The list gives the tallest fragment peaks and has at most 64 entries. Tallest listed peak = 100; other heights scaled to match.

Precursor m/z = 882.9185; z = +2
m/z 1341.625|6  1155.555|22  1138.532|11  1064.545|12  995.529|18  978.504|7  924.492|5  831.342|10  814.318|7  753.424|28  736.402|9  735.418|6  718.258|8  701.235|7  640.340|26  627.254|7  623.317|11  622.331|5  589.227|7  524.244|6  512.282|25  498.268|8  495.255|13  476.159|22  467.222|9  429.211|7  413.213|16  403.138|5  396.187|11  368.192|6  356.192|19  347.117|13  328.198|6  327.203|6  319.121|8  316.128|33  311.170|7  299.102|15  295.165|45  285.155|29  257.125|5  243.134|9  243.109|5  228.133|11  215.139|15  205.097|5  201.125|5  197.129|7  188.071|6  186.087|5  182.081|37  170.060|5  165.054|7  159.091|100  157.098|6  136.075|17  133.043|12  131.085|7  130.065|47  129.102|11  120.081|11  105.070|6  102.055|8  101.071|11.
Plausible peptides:
- VGQAGVQIGNAC[Carbamidomethyl]WELY [99%]
Share of listed intensity explained: 75%
Bond coverage: 13 of 15
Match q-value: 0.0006
Specificity: one end was not made by the enzyme
Order not fixed by the main ion series: V1-G2, G9-N10
Annotation:
W immonium: 159.091
y2: 295.165
y1: 182.081
int(WE): 316.128
b3: 285.155
b8: 753.424
b7: 640.340
b6: 512.282
b12: 1155.555
int(C[Carbamidomethyl]WE): 476.159
b4: 356.192
b11: 995.529
Y immonium: 136.075
b5: 413.213
int(EL-CO): 215.139
b6-NH3: 495.255
int(C[Carbamidomethyl]W): 347.117
C(cam) immonium: 133.043
b12-NH3: 1138.532
a2: 129.102
b7-NH3: 623.317
int(VQ): 228.133
Q immonium: 101.071
b5-NH3: 396.187
b8-NH3: 736.402
int(EL): 243.134
int(C[Carbamidomethyl]W-CO): 319.121
E immonium: 102.055
b11-NH3: 978.504
int(WEL): 429.211
b13: 1341.625
b8-H2O: 735.418
a4: 328.198
b2: 157.098
int(GQA): 257.125
b10: 924.492
int(GNA): 243.109
b7-H2O: 622.331
int(GQ): 186.087
int(GNAC[Carbamidomethyl]): 403.138

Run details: The sample is from Homo sapiens. Sample details: material: prefrontal cortex, sarkosyl-insoluble filament extract; clinical group: FTLD-TDP type C; extract: sarkosyl-insoluble, chymotrypsin digest; fraction: 4. Digestion enzyme: chymotrypsin. Fragmentation by HCD; spectra measured on Q Exactive Plus.